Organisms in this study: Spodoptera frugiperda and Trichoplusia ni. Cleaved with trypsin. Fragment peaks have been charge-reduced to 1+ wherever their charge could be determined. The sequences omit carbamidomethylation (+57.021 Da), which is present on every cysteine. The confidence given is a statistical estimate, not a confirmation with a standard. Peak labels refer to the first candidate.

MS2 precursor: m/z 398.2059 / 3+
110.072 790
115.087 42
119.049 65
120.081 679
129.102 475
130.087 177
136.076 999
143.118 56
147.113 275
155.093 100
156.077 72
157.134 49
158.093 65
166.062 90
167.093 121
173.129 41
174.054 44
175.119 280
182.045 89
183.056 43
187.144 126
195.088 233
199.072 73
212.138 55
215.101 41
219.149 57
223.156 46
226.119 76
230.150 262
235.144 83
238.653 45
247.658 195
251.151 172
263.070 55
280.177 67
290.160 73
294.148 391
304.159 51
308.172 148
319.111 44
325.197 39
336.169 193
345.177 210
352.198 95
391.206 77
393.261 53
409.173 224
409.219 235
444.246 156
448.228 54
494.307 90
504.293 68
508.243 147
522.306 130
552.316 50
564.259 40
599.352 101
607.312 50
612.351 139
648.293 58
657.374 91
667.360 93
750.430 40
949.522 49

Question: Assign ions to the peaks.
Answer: {"147.113": "y_1 +K", "294.148": "y_2 +M[Oxidation]", "409.173": "y_3 +D", "508.243": "y_4 +V", "352.198": "b_3 +TIH", "409.219": "b_4 +G", "522.306": "b_5 +I", "129.102": "y_1-H2O", "130.087": "y_1-NH3", "230.150": "y_2-CH4SO", "345.177": "y_3-CH4SO", "444.246": "y_4-CH4SO", "607.312": "y_5-CH4SO", "391.206": "b_4-H2O", "504.293": "b_5-H2O", "667.360": "b_6-H2O", "187.144": "a_2", "494.307": "a_5", "167.093": "HG-CO internal", "195.088": "HG internal", "215.101": "VD internal", "223.156": "IH-CO internal", "251.151": "IH internal", "263.070": "DM[Oxidation] internal", "308.172": "IHG internal", "110.072": "immonium H", "136.076": "immonium Y"}

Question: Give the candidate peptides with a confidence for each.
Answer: TIHGIYVDM[Oxidation]K (0.99)